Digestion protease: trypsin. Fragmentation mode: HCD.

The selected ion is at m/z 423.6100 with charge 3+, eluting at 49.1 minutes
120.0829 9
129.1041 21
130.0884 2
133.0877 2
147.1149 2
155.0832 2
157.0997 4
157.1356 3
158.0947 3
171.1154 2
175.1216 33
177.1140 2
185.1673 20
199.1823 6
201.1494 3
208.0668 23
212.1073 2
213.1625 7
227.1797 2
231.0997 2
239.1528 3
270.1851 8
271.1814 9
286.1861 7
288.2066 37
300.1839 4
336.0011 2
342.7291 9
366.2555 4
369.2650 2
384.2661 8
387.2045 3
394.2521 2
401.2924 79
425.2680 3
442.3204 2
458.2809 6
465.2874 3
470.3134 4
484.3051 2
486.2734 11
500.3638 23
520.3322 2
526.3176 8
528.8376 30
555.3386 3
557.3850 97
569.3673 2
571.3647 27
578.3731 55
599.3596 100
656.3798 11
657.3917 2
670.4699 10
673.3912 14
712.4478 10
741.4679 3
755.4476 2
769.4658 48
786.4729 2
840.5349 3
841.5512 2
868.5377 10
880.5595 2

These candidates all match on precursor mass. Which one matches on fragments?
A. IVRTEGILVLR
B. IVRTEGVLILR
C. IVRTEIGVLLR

Chosen: C (IVRTEIGVLLR).

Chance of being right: 0.99
Fragment assignments: 129.1041 is internal GV-CO | 157.0997 is internal GV | 158.0947 is y1-NH3 | 171.1154 is internal IG | 175.1216 is y1 | 185.1673 is a2 | 199.1823 is internal LL-CO | 201.1494 is y3^2 | 213.1625 is b2 | 227.1797 is internal LL | 231.0997 is internal TE | 270.1851 is internal IGV | 271.1814 is y2-NH3 | 288.2066 is y2 | 300.1839 is b5^2 | 369.2650 is b3 | 384.2661 is y3-NH3 | 387.2045 is internal RTE | 401.2924 is y3 | 442.3204 is a4 | 470.3134 is b4 | 486.2734 is internal VRTE | 500.3638 is y4 | 528.8376 is y9^2 | 557.3850 is y5 | 569.3673 is y10-H2O^2 | 571.3647 is a5 | 578.3731 is y10^2 | 599.3596 is b5 | 670.4699 is y6 | 712.4478 is b6 | 741.4679 is a7 | 769.4658 is b7 | 868.5377 is b8